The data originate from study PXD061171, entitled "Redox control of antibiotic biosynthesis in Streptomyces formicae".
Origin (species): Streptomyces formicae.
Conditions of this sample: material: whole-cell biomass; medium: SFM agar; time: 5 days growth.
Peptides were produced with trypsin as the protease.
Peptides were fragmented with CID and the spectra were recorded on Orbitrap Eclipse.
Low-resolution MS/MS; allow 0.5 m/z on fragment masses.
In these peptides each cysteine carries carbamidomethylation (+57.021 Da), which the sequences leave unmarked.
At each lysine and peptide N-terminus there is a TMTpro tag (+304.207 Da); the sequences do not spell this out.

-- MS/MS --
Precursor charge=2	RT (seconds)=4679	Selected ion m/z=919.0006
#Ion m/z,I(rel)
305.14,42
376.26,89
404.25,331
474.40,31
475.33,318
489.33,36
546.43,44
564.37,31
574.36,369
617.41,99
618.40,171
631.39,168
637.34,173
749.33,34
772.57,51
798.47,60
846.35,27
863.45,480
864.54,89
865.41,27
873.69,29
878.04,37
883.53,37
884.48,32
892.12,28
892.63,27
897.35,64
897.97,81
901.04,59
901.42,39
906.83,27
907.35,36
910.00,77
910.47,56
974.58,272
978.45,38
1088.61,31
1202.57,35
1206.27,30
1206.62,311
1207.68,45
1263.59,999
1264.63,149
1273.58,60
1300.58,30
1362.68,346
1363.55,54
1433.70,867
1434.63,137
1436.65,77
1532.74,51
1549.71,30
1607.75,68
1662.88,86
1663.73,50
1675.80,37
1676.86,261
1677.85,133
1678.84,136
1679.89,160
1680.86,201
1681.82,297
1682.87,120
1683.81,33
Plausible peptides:
1. VAVGPMDNNAYLLR 0.99
Elemental formula: C75[13C]7H134N20[15N]2O23S; Precursor error: -1.2 ppm; Explained intensity: 71%; Bonds covered: 12 of 13; Measured neutral mass: 1835.987 Da; Order not shown by the fragments: P5-M6
Peak annotations: 1263.59: y11; 1433.70: y13; 863.45: y7; 574.36: b3; 1362.68: y12; 404.25: b1; 475.33: b2; 1206.62: y10; 974.58: b7; 618.40: y5-NH3; 631.39: b4; 1264.63: y11 isotope; 1434.63: y13 isotope; 617.41: y5-H2O; 376.26: a1; 864.54: y7 isotope; 1662.88: b13; 1436.65: b11; 910.00: p-H2O^2; 1273.58: b10; 1363.55: y12 isotope; 1532.74: b12-NH3; 1663.73: b13 isotope; 1207.68: y10 isotope; 546.43: a3; 978.45: y8; 1202.57: b9; 749.33: y6; 564.37: y4; 1088.61: b8; 1549.71: b12; 846.35: y7-NH3